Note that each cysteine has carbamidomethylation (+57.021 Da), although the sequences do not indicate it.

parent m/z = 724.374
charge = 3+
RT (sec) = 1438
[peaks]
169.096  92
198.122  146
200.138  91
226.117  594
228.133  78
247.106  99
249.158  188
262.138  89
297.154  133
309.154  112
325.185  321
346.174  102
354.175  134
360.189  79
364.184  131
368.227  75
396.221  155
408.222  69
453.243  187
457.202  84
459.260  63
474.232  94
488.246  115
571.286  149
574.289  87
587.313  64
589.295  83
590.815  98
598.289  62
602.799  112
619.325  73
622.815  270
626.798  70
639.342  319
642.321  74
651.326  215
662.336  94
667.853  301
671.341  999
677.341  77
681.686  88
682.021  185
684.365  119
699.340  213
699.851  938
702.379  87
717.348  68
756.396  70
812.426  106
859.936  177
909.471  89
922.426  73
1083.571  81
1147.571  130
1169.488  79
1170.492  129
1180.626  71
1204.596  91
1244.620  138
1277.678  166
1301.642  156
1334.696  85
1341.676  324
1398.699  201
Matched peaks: b2 = 169.096 | y2 = 262.138 | b3 = 297.154 | PQV internal = 325.185 | VYT-18 internal = 346.174 | VYT internal = 364.184 | a4 = 368.227 | b4 = 396.221 | PQVYT internal = 589.295 | y9^2+ = 602.799 | y10-64^2+ = 619.325 | b6-18 = 642.321 | y10^2+ = 651.326 | y11-64^2+ = 667.853 | y11^2+ = 699.851 | PQVYTI internal = 702.379 | y12^2+ = 756.396 | y9 = 1204.596 | y10 = 1301.642 | y11-64 = 1334.696 | y11 = 1398.699
Candidate peptides:
* APQVYTIPPPKEQM[+15.9949]AK[+114.0317]DK, probability 20%
* APQVYTIPPPK[+114.0317]EQM[+15.9949]AKDK, probability 20%
* something else, probability 60%
Precursor neutral mass: 2170.100 Da

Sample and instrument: Proteins were subjected to digestion with trypsin. The mass spectrometer used was Q Exactive, with HCD as the fragmentation method.